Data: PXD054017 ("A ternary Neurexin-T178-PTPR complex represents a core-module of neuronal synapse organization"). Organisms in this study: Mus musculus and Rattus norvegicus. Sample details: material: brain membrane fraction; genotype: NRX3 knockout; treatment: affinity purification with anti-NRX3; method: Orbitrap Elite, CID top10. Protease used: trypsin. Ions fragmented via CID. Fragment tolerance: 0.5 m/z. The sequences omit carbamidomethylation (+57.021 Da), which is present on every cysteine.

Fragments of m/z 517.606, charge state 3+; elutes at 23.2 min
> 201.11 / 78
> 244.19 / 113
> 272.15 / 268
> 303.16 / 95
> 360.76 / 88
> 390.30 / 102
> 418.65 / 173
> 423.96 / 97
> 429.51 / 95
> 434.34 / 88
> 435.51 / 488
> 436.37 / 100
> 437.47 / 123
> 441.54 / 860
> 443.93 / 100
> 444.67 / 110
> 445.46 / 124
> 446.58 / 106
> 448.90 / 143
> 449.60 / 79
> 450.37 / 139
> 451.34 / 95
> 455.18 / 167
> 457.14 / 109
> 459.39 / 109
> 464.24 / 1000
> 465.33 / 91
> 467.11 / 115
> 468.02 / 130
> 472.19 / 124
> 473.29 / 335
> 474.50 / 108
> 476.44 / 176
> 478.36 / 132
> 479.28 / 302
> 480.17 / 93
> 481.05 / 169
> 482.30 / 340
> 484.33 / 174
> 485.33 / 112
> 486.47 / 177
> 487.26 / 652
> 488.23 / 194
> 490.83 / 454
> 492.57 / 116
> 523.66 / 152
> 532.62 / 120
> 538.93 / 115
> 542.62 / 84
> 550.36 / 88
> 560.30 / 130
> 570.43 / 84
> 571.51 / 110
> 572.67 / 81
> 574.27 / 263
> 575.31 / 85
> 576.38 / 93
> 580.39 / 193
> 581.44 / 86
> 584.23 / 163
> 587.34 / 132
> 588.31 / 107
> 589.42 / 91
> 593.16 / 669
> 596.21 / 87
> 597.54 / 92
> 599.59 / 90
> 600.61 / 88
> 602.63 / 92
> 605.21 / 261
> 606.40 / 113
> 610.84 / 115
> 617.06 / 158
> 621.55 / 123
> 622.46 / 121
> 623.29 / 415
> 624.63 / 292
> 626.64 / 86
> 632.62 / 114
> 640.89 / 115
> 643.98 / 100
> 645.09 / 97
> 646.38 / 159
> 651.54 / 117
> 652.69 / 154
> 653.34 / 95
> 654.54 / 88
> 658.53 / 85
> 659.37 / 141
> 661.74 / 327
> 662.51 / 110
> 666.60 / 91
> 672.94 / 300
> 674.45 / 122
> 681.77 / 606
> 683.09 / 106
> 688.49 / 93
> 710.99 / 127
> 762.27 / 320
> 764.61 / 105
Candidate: DLHTRPATATPSAGR
Certainty: 99%
Modifications: none | Elemental formula: C64H107N23O22 | Cleavages seen: 9 of 14 | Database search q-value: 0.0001
Assignments: 303.16 y3 | 390.30 y4 | 487.26 y5 | 659.37 y7 | 593.16 y12(2+) | 661.74 y13(2+) | 479.28 y14(3+) | 623.29 b5 | 482.30 b9(2+) | 201.11 a2 | 488.23 y5 13C